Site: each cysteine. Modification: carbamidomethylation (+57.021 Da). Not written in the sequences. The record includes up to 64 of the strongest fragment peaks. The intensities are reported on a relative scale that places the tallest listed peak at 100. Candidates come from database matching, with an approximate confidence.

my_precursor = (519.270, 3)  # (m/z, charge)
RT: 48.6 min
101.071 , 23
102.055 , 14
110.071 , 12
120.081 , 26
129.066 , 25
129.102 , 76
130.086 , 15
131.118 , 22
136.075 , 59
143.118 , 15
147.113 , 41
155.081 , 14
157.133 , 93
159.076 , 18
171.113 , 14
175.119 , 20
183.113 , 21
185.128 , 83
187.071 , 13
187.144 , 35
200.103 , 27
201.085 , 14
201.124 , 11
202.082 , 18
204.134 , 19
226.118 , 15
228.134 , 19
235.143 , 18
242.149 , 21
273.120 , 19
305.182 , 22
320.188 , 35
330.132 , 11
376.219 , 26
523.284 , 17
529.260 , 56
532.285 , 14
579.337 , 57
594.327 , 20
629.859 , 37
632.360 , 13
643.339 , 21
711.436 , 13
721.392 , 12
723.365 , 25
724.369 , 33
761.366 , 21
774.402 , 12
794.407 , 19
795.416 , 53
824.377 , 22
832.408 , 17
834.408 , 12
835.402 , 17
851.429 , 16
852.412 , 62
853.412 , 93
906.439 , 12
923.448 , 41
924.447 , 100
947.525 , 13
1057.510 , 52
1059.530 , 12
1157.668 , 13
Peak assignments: 147.113 [y1], 761.366 [y5], 832.408 [y6], 1057.510 [y8], 529.260 [y8²⁺], 228.134 [b2], 129.102 [y1-H2O], 130.086 [y1-NH3], 101.071 [immonium Q], 136.075 [immonium Y]
Potential peptides:
- LNSAIPQAYYCKK | fairly confident, 90%
Theoretical neutral mass: 1554.7864 Da; Bonds covered: 5 of 12; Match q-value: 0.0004; From protein: Tryptophan synthase beta chain (trpB, A0A139KLY2); Residues: 147-159; Organism: Bacteroides intestinalis; Measured neutral mass: 1554.788 Da; Residues the ladder does not order: L1-N2, S3-I5, P6-Q7, Y9-K12

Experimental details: Proteins were subjected to digestion with trypsin. Recorded with HCD fragmentation (instrument: Orbitrap Exploris 480).